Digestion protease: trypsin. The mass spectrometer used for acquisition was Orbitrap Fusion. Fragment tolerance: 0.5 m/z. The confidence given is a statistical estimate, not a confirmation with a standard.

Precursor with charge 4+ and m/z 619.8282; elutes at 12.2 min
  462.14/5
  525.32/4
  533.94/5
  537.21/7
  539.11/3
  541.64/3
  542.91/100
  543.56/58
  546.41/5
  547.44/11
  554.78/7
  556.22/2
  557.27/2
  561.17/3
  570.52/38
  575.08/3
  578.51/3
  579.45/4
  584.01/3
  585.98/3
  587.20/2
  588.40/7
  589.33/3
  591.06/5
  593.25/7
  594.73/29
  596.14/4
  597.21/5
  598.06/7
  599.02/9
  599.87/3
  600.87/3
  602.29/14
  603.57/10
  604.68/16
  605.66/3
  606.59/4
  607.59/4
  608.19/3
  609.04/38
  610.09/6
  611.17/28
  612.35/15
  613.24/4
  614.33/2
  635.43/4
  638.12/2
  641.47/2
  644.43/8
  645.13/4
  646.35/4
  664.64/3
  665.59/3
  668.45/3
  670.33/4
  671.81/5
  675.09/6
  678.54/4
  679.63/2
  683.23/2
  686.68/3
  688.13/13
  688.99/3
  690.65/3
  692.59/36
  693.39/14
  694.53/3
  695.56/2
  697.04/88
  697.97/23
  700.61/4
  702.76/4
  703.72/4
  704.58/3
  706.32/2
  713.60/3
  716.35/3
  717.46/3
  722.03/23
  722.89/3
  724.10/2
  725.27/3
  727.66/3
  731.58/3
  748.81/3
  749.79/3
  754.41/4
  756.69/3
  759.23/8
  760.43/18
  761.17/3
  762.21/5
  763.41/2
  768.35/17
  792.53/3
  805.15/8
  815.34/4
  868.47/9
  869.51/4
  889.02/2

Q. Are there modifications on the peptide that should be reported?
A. No, none.

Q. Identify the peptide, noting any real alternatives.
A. TPDGNKSPAPKPSDLRPGDVSGKR (99%)

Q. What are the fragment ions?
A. 542.91 is y(10)++ | 547.44 is b(11)++ | 692.59 is y(13)++ | 697.04 is b(14)++ | 722.03 is y(21)+++ | 760.43 is y(22)+++ | 768.35 is b(23)+++ | 805.15 is y(15)++ | 868.47 is b(9) | 869.51 is b(9) isotope

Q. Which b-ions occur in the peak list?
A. b9, b11, b14 and b23.